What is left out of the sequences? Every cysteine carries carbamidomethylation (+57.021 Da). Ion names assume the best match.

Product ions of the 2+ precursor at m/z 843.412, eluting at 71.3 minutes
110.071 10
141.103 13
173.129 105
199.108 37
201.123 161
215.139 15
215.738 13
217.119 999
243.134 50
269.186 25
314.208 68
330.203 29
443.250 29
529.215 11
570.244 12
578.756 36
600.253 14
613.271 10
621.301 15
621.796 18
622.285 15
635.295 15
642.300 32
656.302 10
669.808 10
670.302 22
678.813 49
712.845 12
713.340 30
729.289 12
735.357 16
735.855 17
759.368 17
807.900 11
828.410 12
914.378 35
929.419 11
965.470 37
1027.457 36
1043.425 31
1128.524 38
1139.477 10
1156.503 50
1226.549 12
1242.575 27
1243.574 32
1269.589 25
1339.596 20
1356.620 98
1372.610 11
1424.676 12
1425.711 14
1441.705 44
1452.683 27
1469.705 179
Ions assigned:
110.07 imm H
173.13 a2
199.11 y2-H2O
201.12 b2
215.14 int LE-CO
217.12 y2
243.13 int LE
314.21 b3
330.20 y3
443.25 b4
529.22 int HYNN
621.80 b11++
622.29 y11++
669.81 b12-H2O++
670.30 b12-NH3++
678.81 b12++
735.36 b13++
735.86 b13++ iso1
828.41 b8
965.47 b9
1128.52 b10
1226.55 y11-NH3
1242.58 b11
1243.57 y11
1339.60 b12-NH3
1356.62 b12
1372.61 y12
1441.71 a13
1452.68 b13-NH3
1469.71 b13
Proposed peptide: SLLEGQEAHYNNLPT 99%
Modifications: none | Backbone bonds with an ion: 9 of 14 | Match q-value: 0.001 | Protein match: Keratin, type I cytoskeletal 19 (Krt19, P19001) | Taxon: Mus musculus | Cleavage: one end was not made by the enzyme | Residues whose order the peaks leave open: S1-L2, G5-A8, P14-T15

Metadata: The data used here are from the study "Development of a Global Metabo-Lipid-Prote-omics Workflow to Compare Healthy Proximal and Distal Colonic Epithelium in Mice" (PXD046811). Source species: Mus musculus. MTBE/MeOH/NH4Cl extraction; protein pellet lysed in urea, reduced, alkylated, trypsin digested, C18 desalted; nanoLC Q Exactive HF-X, DDA, positive mode. Protein digestion was performed with trypsin. How were the spectra acquired? On Q Exactive HF-X, using HCD.